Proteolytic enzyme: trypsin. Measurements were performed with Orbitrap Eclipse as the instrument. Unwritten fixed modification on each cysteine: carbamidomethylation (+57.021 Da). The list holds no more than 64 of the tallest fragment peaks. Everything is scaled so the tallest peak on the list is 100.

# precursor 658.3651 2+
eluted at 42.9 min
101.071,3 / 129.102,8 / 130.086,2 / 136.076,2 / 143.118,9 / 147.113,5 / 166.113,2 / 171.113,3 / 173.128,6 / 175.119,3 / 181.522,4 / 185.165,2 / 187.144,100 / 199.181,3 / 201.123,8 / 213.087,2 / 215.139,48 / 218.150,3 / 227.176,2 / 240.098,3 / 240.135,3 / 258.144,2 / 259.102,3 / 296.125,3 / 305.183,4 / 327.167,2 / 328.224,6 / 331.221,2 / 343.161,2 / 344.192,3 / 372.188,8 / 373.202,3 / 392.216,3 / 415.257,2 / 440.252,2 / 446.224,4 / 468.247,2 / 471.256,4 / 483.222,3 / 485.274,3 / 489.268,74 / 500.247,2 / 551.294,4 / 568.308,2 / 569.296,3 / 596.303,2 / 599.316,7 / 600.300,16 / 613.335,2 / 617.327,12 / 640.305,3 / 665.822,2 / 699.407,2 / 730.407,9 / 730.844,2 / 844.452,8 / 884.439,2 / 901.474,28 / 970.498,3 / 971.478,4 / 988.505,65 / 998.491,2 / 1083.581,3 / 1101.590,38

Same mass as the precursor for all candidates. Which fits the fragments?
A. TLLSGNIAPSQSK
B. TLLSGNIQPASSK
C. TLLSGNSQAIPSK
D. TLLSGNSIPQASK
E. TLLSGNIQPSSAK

Answer: E
b and y ions matched in the spectrum: 12 for A, 14 for B, 10 for C, 11 for D and 16 for E.

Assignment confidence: 0.99
Marked peaks: y1 +K 147.113; y2 +A 218.150; y3 +S 305.183; y4 +S 392.216; y5 +P 489.268; y6 +Q 617.327; y7 +I 730.407; y8 +N 844.452; y9 +G 901.474; y10 +S 988.505; y11 +L 1101.590; y11²⁺ 551.294; b2 +TL 215.139; b3 +L 328.224; b4 +S 415.257; b7 +GNI 699.407; y1-H2O 129.102; y1-NH3 130.086; y2-NH3 201.123; y5-H2O 471.256; y6-H2O 599.316; y6-NH3 600.300; y9-NH3 884.439; y10-H2O 970.498; y10-NH3 971.478; y11-H2O 1083.581; b6-H2O 568.308; b6-NH3 569.296; a2 187.144; internal-LL-CO 199.181; internal-LL 227.176; internal-LSG-H2O 240.135; internal-LSG 258.144; internal-SGN 259.102; internal-PSSA 343.161; internal-LSGN 372.188; immonium Q 101.071